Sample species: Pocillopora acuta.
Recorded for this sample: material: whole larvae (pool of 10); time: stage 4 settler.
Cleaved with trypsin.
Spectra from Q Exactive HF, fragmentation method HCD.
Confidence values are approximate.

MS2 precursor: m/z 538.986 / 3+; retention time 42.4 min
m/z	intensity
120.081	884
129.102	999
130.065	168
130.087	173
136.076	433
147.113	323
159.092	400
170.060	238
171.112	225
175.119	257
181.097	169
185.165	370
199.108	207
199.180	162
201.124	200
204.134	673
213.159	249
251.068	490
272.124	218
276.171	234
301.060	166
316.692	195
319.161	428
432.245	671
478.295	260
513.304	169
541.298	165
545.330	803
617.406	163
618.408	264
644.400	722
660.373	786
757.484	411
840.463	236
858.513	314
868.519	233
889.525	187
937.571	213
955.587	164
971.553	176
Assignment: FKVDGIPTLVILDGK, 99%
Modifications: none
Chemical formula: C76H127N17O21
Monoisotopic mass: 1613.9392 Da
Cleavages seen: 9 of 14
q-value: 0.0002
Measured neutral mass: 1613.936 Da
Marked peaks:
120.081	884	imm. F
129.102	999	y1-18
130.065	168	unassigned
130.087	173	y1-17
136.076	433	unassigned
147.113	323	y1
159.092	400	unassigned
170.060	238	unassigned
171.112	225	GI internal
175.119	257	unassigned
181.097	169	PT-18 internal
185.165	370	LV-28 internal
199.108	207	PT internal
199.180	162	unassigned
201.124	200	unassigned
204.134	673	y2
213.159	249	LV internal
251.068	490	unassigned
272.124	218	VDG internal
276.171	234	b2
301.060	166	unassigned
316.692	195	unassigned
319.161	428	y3
432.245	671	y4
478.295	260	y9^2+
513.304	169	unassigned
541.298	165	unassigned
545.330	803	y5
617.406	163	unassigned
618.408	264	unassigned
644.400	722	y6
660.373	786	b6
757.484	411	y7
840.463	236	b8-18
858.513	314	unassigned
868.519	233	unassigned
889.525	187	unassigned
937.571	213	y9-18
955.587	164	y9
971.553	176	b9